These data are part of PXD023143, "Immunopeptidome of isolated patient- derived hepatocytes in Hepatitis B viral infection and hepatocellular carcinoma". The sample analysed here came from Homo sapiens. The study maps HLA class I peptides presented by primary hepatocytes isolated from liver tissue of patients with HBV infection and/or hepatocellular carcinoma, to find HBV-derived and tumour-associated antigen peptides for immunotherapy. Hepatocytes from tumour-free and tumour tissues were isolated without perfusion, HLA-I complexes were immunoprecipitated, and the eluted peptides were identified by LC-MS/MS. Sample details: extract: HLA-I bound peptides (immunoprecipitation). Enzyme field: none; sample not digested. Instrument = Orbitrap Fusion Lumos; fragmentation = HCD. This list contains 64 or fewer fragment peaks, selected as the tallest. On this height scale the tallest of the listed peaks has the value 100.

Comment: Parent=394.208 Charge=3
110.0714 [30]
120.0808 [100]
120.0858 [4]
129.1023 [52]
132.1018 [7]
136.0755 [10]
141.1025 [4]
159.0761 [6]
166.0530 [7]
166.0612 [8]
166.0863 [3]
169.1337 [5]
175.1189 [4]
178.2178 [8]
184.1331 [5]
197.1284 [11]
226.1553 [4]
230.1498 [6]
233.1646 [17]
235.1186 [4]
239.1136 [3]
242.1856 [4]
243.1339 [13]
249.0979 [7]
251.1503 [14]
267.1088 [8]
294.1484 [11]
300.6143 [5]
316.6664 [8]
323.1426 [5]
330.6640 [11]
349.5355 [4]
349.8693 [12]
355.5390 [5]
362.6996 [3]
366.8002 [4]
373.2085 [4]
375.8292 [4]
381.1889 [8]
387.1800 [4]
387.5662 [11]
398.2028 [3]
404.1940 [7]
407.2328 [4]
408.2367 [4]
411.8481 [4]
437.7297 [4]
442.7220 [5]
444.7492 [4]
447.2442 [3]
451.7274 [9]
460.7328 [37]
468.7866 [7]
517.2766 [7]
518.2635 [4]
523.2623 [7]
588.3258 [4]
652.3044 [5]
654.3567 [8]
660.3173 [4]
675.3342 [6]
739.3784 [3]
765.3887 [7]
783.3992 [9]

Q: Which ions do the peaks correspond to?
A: y1+ +L = 132.1018; y3+ +HE = 398.2028; y5+ +KQ = 654.3567; y8++ +LHE = 517.2766; b7++ = 460.7328; y2-H2O+ = 243.1339; y6-H2O+ = 765.3887; b7-H2O++ = 451.7274; a2+ = 233.1646; int HE-CO = 239.1136; int HE-H2O = 249.0979; int LH = 251.1503; int HE = 267.1088; int HEKQ = 523.2623; immonium H = 110.0714; immonium F = 120.0808

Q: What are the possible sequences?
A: {"FLHEKQHEL": "99%"}

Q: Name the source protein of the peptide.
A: Kalirin (KALRN, O60229), residues 867 to 875.

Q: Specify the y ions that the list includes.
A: y1, y3, y5 and y8.

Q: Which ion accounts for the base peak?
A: The ion immonium F accounts for m/z 120.0808: the immonium ion of phenylalanine.

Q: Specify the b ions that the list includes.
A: b7.